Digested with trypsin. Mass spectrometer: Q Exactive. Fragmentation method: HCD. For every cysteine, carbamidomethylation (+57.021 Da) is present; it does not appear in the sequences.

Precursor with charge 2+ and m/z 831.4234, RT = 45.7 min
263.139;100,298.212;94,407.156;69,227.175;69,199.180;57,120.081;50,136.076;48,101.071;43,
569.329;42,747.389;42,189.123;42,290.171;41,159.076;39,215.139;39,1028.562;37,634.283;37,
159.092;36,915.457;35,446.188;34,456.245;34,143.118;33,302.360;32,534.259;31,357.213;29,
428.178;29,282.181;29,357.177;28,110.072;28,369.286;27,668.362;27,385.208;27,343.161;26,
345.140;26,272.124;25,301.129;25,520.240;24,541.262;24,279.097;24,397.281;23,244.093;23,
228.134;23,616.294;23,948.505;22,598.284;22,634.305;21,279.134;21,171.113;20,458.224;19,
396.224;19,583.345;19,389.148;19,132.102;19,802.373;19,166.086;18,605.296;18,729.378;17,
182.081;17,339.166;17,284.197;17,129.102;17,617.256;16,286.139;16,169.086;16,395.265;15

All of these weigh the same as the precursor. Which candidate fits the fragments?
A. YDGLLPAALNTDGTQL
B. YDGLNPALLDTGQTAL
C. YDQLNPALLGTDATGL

It's C: YDQLNPALLGTDATGL.

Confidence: secure, 99%
Matched peaks:
m/z 101.07: Imm-Q
m/z 132.10: y1
m/z 136.08: Imm-Y
m/z 171.11: y2-H2O
m/z 189.12: y2
m/z 279.10: b2
m/z 282.18: internal-PAL
m/z 284.20: internal-LLG
m/z 290.17: y3
m/z 298.21: internal-ALL
m/z 345.14: internal-GTDA
m/z 357.18: internal-DQL
m/z 389.15: b3-H2O
m/z 395.27: internal-PALL
m/z 396.22: internal-LNPA
m/z 407.16: b3
m/z 458.22: y5-H2O
m/z 520.24: b4
m/z 616.29: y7-H2O
m/z 617.26: b5-NH3
m/z 634.28: b5
m/z 634.31: y7
m/z 729.38: y8-H2O
m/z 747.39: y8
m/z 802.37: b7
m/z 915.46: b8
m/z 1028.56: y11